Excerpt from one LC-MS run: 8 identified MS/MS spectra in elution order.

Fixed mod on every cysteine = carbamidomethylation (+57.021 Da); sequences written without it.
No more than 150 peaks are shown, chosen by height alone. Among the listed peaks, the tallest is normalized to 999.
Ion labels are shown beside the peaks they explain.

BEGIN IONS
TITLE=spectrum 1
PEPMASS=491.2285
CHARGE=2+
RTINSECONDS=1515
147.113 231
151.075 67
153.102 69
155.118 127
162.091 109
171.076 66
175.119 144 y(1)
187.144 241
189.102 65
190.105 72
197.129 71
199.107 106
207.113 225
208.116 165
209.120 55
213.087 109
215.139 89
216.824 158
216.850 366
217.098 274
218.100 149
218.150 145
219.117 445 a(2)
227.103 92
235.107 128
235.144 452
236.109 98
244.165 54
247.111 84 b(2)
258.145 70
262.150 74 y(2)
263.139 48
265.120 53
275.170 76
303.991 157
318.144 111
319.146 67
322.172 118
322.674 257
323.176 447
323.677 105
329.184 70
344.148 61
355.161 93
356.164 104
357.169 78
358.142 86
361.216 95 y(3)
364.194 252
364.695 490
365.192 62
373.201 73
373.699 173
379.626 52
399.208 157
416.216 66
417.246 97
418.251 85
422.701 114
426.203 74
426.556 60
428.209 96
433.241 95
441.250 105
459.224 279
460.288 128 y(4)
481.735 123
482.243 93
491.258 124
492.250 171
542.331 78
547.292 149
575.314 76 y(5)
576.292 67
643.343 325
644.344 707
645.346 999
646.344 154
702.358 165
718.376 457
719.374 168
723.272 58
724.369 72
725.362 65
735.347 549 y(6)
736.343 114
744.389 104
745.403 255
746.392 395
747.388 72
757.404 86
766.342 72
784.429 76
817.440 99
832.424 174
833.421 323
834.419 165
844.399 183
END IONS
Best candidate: M(ox)VCDVVSR 90%
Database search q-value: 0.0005
Protein match: Guanine nucleotide-binding protein G(o) subunit alpha (GNAO1, P08239)
Observed mass: 980.442 Da

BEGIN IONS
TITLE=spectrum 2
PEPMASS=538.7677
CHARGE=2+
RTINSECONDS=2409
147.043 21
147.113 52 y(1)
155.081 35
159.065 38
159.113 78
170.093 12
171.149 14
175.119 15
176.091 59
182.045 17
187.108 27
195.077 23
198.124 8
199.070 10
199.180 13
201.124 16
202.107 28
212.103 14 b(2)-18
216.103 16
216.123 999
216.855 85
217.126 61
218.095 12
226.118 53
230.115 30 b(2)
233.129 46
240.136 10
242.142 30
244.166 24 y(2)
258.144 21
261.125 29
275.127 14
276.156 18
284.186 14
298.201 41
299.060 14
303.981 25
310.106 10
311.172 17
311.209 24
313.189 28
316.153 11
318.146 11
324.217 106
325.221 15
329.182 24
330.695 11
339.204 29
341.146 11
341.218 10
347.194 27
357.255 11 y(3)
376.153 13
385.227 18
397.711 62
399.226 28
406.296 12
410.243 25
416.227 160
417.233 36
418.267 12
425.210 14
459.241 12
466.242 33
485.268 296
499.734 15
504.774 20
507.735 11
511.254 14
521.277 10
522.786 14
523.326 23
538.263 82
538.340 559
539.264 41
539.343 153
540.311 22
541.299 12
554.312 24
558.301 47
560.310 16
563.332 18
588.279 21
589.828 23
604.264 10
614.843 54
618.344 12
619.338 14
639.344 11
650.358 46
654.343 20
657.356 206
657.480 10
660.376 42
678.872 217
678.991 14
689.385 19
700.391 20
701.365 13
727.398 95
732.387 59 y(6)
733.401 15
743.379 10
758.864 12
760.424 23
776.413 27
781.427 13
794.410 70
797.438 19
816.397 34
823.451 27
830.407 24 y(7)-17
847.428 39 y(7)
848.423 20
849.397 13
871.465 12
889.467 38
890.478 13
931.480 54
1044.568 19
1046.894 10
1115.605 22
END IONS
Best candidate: TQDPYDLPK 90%
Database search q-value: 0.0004
Protein match: Multiple epidermal growth factor-like domains protein 10 (MEGF10, F1MET4)
Observed mass: 1075.521 Da
Likely also present: SVEAAAELSAK (2+), giving b(2) 187.108, b(3) 316.153, y(4) 418.267, y(6) 618.344, y(7) 689.385, y(8) 760.424, y(9) 889.467

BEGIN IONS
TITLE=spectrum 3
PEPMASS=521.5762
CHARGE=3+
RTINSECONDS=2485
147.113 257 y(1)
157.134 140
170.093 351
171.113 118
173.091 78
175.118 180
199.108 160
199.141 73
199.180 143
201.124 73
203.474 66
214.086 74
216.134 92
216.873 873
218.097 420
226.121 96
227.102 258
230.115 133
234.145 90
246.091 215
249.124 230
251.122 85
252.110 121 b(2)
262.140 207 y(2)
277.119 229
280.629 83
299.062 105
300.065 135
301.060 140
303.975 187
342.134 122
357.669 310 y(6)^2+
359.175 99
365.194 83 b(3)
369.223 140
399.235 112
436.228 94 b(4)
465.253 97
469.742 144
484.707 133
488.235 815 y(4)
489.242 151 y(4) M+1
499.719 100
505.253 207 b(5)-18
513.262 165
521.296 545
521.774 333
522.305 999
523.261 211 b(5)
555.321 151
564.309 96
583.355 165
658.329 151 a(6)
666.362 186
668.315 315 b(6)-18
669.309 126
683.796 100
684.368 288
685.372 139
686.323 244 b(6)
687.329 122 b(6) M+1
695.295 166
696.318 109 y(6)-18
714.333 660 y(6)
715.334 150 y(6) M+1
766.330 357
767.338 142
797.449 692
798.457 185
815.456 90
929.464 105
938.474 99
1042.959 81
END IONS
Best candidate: HNLASYYPEPEDK 99%
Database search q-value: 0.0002
Protein match: Malic enzyme (ME3, A0AAA9S9H4)
Observed mass: 1561.707 Da

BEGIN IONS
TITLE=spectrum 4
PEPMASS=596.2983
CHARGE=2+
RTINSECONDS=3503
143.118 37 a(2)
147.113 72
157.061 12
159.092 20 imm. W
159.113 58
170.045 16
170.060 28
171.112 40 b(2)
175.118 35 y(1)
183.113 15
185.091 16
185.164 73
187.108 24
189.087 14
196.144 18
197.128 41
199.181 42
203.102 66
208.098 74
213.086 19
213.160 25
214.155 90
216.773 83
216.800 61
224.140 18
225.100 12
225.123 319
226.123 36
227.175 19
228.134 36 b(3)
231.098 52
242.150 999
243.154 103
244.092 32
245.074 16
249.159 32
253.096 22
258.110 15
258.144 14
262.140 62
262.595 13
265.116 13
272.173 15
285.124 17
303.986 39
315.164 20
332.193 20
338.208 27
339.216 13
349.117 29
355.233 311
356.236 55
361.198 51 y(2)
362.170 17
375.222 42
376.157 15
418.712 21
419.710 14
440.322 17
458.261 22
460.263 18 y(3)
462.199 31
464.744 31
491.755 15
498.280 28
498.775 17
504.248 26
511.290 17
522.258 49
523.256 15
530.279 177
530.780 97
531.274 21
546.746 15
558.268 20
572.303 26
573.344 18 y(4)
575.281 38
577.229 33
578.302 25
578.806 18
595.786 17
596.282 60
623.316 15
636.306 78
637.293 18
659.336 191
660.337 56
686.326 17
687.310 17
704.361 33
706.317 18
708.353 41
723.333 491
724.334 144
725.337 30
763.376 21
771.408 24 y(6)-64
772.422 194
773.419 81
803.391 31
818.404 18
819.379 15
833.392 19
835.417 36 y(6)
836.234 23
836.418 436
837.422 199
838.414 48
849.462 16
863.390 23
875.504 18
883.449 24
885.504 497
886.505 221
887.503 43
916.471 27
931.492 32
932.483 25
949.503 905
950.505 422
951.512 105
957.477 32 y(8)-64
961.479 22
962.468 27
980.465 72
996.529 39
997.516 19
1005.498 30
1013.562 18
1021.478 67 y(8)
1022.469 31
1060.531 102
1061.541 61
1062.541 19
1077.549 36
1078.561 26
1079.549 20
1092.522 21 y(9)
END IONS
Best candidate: VAGEDM(ox)LVWR 90%
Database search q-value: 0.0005
Protein match: LEM domain-containing protein 2 (LEMD2, E1B828)
Observed mass: 1190.582 Da
Likely also present: IQLISNM(ox)LDK (2+), giving y(1) 147.113, b(2) 242.150, y(2) 262.140, b(3) 355.233, y(3) 375.222, y(4) 522.258, y(5) 636.306, y(6) 723.333, y(7) 836.418, y(8) 949.503

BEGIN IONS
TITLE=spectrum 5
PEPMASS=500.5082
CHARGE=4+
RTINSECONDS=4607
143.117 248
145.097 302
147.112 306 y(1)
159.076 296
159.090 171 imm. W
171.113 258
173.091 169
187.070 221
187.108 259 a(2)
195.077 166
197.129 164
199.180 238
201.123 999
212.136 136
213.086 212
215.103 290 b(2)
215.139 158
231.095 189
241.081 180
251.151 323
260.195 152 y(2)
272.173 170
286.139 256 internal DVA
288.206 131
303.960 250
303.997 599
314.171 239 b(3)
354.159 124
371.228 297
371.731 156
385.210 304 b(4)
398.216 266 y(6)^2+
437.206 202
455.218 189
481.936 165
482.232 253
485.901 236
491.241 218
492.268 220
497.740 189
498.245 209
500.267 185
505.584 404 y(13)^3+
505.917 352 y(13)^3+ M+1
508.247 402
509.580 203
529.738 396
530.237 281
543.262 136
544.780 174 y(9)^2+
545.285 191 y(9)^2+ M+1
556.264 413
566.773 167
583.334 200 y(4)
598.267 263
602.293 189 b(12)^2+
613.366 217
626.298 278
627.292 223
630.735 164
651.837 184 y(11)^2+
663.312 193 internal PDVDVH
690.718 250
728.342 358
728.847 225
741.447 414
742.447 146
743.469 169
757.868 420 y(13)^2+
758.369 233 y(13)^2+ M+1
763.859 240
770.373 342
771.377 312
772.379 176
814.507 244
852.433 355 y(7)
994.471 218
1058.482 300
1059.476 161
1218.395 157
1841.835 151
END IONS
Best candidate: VDVAVPDVDVHGPDWHLK via the M+1 peak 90%
Observed mass: 1998.004 Da (M+1 peak)

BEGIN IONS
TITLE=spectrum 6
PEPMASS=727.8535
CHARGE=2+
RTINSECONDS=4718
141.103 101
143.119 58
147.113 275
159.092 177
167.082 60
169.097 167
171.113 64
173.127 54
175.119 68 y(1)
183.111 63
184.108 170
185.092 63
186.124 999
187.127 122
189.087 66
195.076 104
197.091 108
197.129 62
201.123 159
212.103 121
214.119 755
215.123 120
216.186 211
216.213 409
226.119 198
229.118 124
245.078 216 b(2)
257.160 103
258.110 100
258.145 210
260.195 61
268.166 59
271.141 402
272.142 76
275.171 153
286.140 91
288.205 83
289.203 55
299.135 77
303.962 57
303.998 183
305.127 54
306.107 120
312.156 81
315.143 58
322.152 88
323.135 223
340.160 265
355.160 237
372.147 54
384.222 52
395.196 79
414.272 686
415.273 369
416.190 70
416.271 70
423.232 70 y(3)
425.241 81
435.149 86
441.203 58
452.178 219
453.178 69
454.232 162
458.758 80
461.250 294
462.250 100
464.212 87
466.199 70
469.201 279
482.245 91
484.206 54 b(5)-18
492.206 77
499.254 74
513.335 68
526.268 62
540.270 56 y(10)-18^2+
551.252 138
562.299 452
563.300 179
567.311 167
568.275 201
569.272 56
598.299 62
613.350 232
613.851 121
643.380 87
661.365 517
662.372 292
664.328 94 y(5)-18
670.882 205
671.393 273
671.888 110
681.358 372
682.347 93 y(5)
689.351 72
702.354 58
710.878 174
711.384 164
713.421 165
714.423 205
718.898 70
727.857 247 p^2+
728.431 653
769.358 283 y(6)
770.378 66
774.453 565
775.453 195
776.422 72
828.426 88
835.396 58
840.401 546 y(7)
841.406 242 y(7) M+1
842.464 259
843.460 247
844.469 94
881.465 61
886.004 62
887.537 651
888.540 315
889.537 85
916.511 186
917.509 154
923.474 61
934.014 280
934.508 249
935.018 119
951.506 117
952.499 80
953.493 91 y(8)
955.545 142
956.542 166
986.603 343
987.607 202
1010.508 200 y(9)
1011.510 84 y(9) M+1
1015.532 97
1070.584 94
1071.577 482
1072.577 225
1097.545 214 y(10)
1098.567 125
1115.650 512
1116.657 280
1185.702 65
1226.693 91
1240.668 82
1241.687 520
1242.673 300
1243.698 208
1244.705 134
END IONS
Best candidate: EDISGIASCVFTR 90%
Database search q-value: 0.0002
Protein match: Lethal(2) giant larvae protein homolog 1 (LLGL1, Q8MKF0)
Observed mass: 1453.692 Da
Likely also present: NPQEVLIVTWQK (2+), giving y(1) 147.113, b(2) 212.103, y(2) 275.171, b(3) 340.160, y(3) 461.250, y(4) 562.299, b(5) 568.275, y(5) 661.365, b(6) 681.358, y(6) 774.453, y(7) 887.537, y(8) 986.603, y(9) 1115.650

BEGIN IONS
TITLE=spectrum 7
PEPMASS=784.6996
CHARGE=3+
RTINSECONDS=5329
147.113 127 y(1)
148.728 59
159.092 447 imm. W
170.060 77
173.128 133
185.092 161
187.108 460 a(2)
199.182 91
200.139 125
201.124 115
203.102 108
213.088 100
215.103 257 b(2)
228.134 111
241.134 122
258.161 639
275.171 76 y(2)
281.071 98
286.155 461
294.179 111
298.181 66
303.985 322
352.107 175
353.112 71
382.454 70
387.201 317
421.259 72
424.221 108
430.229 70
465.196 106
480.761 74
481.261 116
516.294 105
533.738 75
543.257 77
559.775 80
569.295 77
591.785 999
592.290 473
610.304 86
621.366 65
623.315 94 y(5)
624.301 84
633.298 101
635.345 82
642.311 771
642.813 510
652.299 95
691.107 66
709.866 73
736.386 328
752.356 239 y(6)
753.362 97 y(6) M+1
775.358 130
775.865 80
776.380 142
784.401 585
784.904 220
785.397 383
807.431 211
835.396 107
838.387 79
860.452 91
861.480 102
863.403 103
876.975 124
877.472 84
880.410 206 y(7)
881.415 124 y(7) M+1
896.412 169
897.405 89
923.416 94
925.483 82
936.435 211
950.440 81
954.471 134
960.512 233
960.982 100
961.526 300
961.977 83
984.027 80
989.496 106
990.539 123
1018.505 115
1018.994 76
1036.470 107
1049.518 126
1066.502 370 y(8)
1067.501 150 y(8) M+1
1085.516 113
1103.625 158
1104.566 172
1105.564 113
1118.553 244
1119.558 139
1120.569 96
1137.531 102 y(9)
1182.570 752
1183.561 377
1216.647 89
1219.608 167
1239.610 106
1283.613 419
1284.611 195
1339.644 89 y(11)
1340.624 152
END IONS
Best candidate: DVLGSGYSSFTTAWQENAYQK 90%
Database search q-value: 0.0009
Protein match: Synemin (SYNM, E1BIS6)
Observed mass: 2351.077 Da

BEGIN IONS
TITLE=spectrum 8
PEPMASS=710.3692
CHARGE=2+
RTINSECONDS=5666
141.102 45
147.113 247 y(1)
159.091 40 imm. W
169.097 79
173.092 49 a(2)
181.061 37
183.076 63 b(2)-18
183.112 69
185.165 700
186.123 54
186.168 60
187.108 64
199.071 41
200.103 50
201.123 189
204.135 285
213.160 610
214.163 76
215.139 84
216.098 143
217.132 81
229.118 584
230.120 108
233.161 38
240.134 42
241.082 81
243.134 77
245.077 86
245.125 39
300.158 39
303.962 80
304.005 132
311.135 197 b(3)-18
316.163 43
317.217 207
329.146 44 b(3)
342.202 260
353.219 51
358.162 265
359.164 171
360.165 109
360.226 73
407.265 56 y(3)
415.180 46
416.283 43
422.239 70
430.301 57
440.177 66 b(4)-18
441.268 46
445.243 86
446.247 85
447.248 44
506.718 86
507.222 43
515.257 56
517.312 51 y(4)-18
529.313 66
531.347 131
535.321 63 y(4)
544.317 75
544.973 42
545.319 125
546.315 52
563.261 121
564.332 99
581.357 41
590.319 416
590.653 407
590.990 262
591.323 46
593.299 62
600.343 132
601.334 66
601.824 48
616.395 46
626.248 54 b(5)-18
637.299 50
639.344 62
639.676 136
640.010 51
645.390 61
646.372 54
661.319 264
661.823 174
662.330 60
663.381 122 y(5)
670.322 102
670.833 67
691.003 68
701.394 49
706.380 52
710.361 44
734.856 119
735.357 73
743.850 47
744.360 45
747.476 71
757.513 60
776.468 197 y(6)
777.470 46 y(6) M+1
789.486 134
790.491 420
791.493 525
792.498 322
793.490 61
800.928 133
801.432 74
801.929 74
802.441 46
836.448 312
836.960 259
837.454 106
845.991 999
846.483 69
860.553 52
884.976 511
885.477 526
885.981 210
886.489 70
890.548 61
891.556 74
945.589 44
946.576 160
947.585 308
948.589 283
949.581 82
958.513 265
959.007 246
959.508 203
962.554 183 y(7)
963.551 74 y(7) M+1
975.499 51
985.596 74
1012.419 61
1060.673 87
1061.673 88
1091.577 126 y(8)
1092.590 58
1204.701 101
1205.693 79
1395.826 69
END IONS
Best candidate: EAQEWLQQFIK 90%
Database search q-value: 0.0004
Protein match: Ethylmalonyl-CoA decarboxylase (ECHDC1, Q2HJD5)
Observed mass: 1418.724 Da
Likely also present: IVFPAAEDREQDLITIIGK (3+), giving y(2) 204.135, b(2) 213.160, y(3) 317.217, b(3) 360.226, y(4) 430.301, y(5) 531.347, y(7) 757.513

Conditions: Organism: Bos taurus. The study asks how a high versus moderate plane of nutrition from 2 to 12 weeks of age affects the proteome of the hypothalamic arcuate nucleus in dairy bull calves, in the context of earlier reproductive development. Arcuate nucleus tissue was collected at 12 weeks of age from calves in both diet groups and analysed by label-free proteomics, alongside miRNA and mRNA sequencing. Conditions of this sample: material: hypothalamic arcuate nucleus. Protease for the digest: trypsin. Fragmentation was carried out by HCD, with Q Exactive HF as the instrument.